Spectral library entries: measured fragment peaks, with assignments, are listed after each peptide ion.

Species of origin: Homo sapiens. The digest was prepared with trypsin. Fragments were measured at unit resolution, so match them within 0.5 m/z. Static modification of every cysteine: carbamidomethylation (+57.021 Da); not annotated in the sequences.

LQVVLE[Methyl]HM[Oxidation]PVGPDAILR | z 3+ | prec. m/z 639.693
207.81[20]
242.06[110] [b2]
261.21[13]
269.91[17]
288.36[25]
340.88[43]
341.48[14]
342.92[19]
358.26[14]
371.34[17]
380.09[18]
412.11[13]
440.05[45] [b4]
452.32[21]
461.02[23]
469.33[48] [y9(2+)]
473.36[23]
475.69[34]
490.93[38] [b8(2+)]
517.17[31]
537.32[33]
561.37[42]
565.75[37]
575.03[235]
588.98[446] [b10(2+)]
603.48[101]
611.49[56] [y11(2+)]
617.19[109] [b11(2+)]
618.37[70]
621.36[58]
628.28[123]
683.00[169] [y12(2+)]
684.31[130] [y6]
696.33[38] [b6]
714.39[28]
738.02[21]
739.35[189] [y13(2+)]
740.09[57]
741.45[642] [y7]
742.46[83] [y7 13C]
788.89[456] [y14(2+)]
789.64[298]
792.58[31]
802.52[31]
806.22[31]
806.88[27]
838.39[999] [y15(2+)]
839.05[653]
893.57[50]
894.66[25]
896.25[29]
903.59[31]
935.55[42]
936.35[39]
937.34[59] [y9]
950.49[45]
961.20[22]
980.49[47] [b8]
1007.50[13]
1014.47[13]
1017.49[15]
1025.30[17]
1105.28[13]
1233.42[31] [b11]
Conf.: 90%